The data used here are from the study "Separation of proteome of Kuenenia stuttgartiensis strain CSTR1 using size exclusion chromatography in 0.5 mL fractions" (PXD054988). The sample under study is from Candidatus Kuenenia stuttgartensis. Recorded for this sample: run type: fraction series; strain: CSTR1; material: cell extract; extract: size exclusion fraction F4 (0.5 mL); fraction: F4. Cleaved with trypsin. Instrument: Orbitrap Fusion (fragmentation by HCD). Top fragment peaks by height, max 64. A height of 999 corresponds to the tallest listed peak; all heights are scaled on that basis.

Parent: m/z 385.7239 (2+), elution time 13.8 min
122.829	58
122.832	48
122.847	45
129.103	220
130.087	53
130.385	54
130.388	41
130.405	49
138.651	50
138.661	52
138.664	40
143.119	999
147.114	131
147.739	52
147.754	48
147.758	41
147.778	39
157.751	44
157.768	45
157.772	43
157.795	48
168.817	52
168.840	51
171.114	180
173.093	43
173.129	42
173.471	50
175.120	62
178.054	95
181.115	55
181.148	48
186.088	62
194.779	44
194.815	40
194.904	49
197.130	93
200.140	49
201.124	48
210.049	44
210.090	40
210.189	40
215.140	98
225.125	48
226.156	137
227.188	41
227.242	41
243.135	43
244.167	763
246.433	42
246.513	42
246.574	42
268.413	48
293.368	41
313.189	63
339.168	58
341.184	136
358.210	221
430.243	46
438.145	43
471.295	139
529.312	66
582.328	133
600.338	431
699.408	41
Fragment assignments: 129.103 y(1)-H2O, 130.087 y(1)-NH3, 143.119 a(2), 147.114 y(1), 171.114 b(2), 215.140 internal EI-CO, 225.125 internal EI-H2O, 226.156 y(2)-H2O, 243.135 internal EI, 244.167 y(2), 341.184 y(3)-NH3, 358.210 y(3), 471.295 y(4), 582.328 y(5)-H2O, 600.338 y(5), 699.408 y(6)
Suggested sequence: AVEINPK
Est. probability: 0.99
Not ruled out: none close
Modifications: none
Elemental formula: C34H59N9O11
Calculated monoisotopic mass: 769.4334 Da
Matched intensity: 61%
Cleavages seen: 6 of 6
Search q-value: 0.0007
Observed mass: 769.433 Da
Residues the ladder does not order: none